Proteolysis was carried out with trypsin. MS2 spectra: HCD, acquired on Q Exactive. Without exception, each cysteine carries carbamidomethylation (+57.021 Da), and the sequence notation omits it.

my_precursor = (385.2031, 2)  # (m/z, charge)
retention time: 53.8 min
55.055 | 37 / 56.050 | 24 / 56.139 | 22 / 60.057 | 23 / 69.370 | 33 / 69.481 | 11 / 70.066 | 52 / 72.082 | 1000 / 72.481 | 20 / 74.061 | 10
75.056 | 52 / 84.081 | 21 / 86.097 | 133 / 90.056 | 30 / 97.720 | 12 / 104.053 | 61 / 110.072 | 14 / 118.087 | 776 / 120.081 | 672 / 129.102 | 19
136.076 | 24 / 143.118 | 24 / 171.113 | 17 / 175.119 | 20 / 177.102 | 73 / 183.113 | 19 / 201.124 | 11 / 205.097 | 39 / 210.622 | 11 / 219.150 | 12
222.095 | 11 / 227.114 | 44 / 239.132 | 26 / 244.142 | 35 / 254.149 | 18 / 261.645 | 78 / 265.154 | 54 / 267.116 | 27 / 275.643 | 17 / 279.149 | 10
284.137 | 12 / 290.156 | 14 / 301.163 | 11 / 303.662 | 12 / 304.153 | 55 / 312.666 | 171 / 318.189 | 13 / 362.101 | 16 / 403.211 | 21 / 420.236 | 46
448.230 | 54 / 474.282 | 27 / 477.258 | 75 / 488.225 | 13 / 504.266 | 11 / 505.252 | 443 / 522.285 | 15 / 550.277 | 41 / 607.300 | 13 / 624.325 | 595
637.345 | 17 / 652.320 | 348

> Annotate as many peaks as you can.
y1 (118.087), y2 (265.154), b2 (244.142), b3 (301.163), b4 (448.230), b5 (505.252), b6 (652.320), b2-NH3 (227.114), b3-NH3 (284.137), b5-NH3 (488.225), a4 (420.236), a5 (477.258), a6 (624.325), int GF-CO (177.102), int GF (205.097), immonium V (72.082), immonium F (120.081)

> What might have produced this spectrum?
SRGFGFV 95%

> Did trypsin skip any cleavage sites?
Yes: after R2 (1 in all).

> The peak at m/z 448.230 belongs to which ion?
The m/z 448.230 peak is b4, meaning the first 4 residues (SRGF), charge 1+.